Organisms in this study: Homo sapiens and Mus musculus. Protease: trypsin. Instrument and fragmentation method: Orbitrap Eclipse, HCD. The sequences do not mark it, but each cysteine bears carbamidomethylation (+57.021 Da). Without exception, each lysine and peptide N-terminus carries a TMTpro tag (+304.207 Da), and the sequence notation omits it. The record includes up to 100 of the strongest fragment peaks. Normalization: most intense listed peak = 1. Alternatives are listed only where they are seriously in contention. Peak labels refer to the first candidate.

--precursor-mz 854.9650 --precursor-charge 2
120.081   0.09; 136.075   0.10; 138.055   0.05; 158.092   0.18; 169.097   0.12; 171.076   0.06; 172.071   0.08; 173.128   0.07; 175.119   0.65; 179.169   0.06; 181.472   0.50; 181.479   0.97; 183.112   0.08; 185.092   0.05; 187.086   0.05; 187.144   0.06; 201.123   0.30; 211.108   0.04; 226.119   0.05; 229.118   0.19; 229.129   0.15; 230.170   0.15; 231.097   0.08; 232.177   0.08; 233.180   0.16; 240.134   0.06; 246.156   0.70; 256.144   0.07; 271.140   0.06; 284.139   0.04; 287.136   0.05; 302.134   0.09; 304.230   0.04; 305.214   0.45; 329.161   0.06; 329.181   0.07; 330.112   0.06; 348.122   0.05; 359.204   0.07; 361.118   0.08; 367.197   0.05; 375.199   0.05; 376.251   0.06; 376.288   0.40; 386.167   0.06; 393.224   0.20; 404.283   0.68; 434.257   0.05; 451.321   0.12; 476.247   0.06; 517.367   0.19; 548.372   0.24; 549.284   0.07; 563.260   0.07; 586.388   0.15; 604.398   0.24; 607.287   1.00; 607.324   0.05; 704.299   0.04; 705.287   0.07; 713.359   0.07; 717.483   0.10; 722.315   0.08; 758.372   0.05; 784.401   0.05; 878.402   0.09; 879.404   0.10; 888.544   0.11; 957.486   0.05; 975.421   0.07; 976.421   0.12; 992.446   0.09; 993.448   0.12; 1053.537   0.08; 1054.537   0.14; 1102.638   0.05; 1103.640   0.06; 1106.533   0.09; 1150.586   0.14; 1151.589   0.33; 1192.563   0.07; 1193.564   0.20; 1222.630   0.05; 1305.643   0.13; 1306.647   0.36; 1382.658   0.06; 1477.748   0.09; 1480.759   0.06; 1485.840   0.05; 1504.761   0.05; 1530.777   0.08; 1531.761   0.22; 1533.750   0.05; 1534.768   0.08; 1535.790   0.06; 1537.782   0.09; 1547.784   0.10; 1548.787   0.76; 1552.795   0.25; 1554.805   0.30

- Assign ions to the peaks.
  175.119 [y1], 246.156 [y2], 375.199 [y3], 476.247 [y4], 607.287 [y5], 722.315 [y6], 878.402 [y8], 992.446 [y9], 1192.563 [y11], 1305.643 [y12], 404.283 [b1], 517.367 [b2], 604.398 [b3], 717.483 [b4], 888.544 [b6], 1102.638 [b8], 158.092 [y1-NH3], 229.129 [y2-NH3], 704.299 [y6-H2O], 705.287 [y6-NH3], 975.421 [y9-NH3], 586.388 [b3-H2O], 376.288 [a1], 271.140 [internal NGV], 302.134 [internal TEA], 330.112 [internal DMT-H2O], 348.122 [internal DMT], 386.167 [internal NGVD], 305.214 [cleaved tag], 1103.640 [b8 13C]

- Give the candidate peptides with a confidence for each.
  VLSINGVDMTEAR - 99%

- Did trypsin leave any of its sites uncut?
  Missed cleavages: none.